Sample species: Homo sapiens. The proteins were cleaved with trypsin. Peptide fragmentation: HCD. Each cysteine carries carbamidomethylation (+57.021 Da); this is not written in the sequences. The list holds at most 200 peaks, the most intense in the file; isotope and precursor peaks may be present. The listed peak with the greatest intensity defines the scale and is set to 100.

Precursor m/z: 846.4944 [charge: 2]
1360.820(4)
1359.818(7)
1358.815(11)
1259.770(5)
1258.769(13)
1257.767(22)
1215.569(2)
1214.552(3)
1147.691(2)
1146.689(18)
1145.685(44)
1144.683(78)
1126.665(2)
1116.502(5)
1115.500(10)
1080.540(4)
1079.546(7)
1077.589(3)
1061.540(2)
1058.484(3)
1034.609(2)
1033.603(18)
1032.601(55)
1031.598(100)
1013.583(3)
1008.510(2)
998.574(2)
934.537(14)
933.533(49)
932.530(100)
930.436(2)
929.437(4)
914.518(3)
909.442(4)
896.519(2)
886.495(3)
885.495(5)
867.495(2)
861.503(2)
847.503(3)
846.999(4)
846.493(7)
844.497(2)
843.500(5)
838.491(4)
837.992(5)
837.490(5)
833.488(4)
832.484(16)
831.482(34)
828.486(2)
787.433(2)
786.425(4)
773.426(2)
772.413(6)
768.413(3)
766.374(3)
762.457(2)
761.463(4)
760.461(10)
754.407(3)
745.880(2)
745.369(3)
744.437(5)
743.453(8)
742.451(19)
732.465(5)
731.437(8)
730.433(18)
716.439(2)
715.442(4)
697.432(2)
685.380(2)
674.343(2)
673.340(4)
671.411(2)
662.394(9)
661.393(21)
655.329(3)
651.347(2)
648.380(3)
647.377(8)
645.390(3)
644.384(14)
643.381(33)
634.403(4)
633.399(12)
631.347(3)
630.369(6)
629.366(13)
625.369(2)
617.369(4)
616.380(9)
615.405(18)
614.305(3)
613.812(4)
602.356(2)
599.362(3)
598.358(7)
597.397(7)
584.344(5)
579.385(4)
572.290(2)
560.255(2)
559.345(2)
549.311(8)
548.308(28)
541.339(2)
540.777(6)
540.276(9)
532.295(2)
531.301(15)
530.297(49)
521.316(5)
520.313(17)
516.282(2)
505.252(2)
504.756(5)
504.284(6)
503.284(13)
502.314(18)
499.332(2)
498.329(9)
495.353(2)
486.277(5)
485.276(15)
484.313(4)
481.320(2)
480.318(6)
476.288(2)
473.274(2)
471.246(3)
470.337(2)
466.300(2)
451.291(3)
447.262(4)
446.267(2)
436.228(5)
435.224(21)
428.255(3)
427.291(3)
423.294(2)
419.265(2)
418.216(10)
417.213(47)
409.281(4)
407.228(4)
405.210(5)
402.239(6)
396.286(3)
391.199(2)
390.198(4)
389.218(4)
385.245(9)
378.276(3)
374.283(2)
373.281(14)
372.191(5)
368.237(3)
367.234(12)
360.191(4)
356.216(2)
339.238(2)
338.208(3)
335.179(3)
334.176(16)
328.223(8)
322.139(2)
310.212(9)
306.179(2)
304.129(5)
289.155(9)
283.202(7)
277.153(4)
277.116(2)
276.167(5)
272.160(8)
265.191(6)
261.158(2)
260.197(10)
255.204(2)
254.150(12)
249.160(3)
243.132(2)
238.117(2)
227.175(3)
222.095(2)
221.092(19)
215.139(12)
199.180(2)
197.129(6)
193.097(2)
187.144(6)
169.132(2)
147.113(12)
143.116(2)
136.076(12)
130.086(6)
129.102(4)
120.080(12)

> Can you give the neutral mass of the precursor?
It comes to 1690.974 Da, via (m/z − 1.00728) × 2.

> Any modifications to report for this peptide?
No.

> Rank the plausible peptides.
YGLTLLVTTDLELIK
Confidence in the match: 99%

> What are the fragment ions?
129.102 y1-H2O, 130.086 y1-NH3, 136.076 imm Y, 147.113 y1, 187.144 internal LT-CO, 193.097 a2, 197.129 internal LT-H2O, 199.180 internal LL-CO, 215.139 internal LT, 221.092 b2, 222.095 b2 isotope, 227.175 internal LL, 243.132 internal LE, 254.150 internal GLT-H2O, 260.197 y2, 272.160 internal GLT, 306.179 a3, 310.212 internal LTL-H2O, 328.223 internal LTL, 334.176 b3, 335.179 b3 isotope, 338.208 internal LEL-H2O, 356.216 internal LEL, 373.281 y3, 374.283 y3 isotope, 385.245 internal GLTL, 407.228 a4, 417.213 b4-H2O, 418.216 b4-H2O isotope, 427.291 internal TLLV, 435.224 b4, 436.228 b4 isotope, 471.246 internal DLEL, 484.313 y4-H2O, 520.313 a5, 521.316 a5 isotope, 530.297 b5-H2O, 531.301 b5-H2O isotope, 548.308 b5, 549.311 b5 isotope, 597.397 y5-H2O, 615.405 y5, 633.399 a6, 634.403 a6 isotope, 643.381 b6-H2O, 644.384 b6-H2O isotope, 645.390 b6-H2O 2nd isotope, 661.393 b6, 662.394 b6 isotope, 730.433 y6, 731.437 y6 isotope, 732.465 a7, 742.451 b7-H2O, 743.453 b7-H2O isotope, 760.461 b7, 761.463 b7 isotope, 831.482 y7, 832.484 y7 isotope, 833.488 y7 2nd isotope, 837.490 parent-H2O²⁺, 837.992 parent-H2O²⁺ isotope, 838.491 parent-H2O²⁺ 2nd isotope, 843.500 b8-H2O, 844.497 b8-H2O isotope, 846.493 parent²⁺, 846.999 parent²⁺ isotope, 847.503 parent²⁺ 2nd isotope, 861.503 b8, 914.518 y8-H2O, 932.530 y8, 933.533 y8 isotope, 934.537 y8 2nd isotope, 1013.583 y9-H2O, 1031.598 y9, 1032.601 y9 isotope, 1033.603 y9 2nd isotope, 1034.609 y9 3rd isotope, 1077.589 b10, 1126.665 y10-H2O, 1144.683 y10, 1145.685 y10 isotope, 1146.689 y10 2nd isotope, 1147.691 y10 3rd isotope, 1257.767 y11, 1258.769 y11 isotope, 1259.770 y11 2nd isotope, 1358.815 y12, 1359.818 y12 isotope, 1360.820 y12 2nd isotope

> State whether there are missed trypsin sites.
None were missed.

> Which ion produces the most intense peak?
m/z 1031.598 is assigned as y9, that is, the last 9 residues (VTTDLELIK), charge 1+.

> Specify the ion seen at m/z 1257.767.
The peak at m/z 1257.767 comes from y11, that is, the last 11 residues (LLVTTDLELIK), charge 1+.